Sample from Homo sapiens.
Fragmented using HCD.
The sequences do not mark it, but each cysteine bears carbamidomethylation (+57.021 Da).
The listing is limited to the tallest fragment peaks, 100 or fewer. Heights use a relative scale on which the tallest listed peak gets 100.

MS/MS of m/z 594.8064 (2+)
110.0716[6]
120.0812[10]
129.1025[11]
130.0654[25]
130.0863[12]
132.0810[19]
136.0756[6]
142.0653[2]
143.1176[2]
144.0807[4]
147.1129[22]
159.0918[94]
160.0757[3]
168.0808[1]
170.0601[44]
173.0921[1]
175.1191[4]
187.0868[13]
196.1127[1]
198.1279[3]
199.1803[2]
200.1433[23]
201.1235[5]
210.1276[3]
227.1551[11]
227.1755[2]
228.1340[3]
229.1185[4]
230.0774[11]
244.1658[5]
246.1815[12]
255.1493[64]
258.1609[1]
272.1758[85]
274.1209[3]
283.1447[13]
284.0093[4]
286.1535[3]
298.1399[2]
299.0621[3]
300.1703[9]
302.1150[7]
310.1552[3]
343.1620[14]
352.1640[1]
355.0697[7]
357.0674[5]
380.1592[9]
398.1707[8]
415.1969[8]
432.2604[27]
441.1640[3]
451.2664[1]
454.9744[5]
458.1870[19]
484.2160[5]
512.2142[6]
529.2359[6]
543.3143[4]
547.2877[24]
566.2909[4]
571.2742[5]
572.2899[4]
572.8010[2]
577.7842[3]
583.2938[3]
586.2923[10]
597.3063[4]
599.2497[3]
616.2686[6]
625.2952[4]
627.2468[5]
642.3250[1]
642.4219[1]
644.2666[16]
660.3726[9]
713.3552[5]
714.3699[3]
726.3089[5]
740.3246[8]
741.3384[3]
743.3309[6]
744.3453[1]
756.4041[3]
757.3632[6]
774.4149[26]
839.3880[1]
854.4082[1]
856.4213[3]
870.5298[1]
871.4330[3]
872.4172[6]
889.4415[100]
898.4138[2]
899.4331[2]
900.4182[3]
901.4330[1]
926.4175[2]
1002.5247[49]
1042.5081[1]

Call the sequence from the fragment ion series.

The precursor's neutral mass is 1187.598 Da, given m/z 594.8064 and charge 2+.

Reading from the C-terminal end, the y series starts at water plus a proton (19.018):
y1 147.1129: +128.0951 = K
y2 246.1815: +99.0686 = V
y3 432.2604: +186.0789 = W
y4 547.2877: +115.0273 = D
y5 660.3726: +113.0849 = L/I
y6 774.4149: +114.0423 = N
y7 889.4415: +115.0266 = D
y8 1002.5247: +113.0832 = L/I
Last y ion to whole peptide (MH+): 186.08 = W

From the N-terminus, the b series, with one proton (1.007) as its origin:
b2 300.1703: +299.1630 = a gap that fits L/I + W (order open)
b3 415.1969: +115.0266 = D
b4 529.2359: +114.0390 = N
b5 642.3250: +113.0891 = L/I
b ion 1042.5081: +400.1831 = an unread stretch
Between the last b ion and the whole peptide (MH+ - H2O): 128.09 = K

The match is the peptide WLDNIDWVK. Its calculated mass is 1187.598 Da. The ladders do not distinguish L from I.

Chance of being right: 99%
Peak annotations:
147.1129  y1
246.1815  y2
432.2604  y3
547.2877  y4
660.3726  y5
774.4149  y6
889.4415  y7
1002.5247  y8
300.1703  b2
415.1969  b3
529.2359  b4
642.3250  b5
1042.5081  b8
129.1025  y1-H2O
130.0863  y1-NH3
756.4041  y6-H2O
871.4330  y7-H2O
872.4172  y7-NH3
512.2142  b4-NH3
625.2952  b5-NH3
740.3246  b6-NH3
272.1758  a2
586.2923  parent-NH3++
201.1235  int LD-CO
228.1340  int NI
229.1185  int LD
230.0774  int DN
258.1609  int WV-CO
274.1209  int DW-CO
286.1535  int WV
302.1150  int DW
343.1620  int LDN
458.1870  int DNID
159.0918  imm. W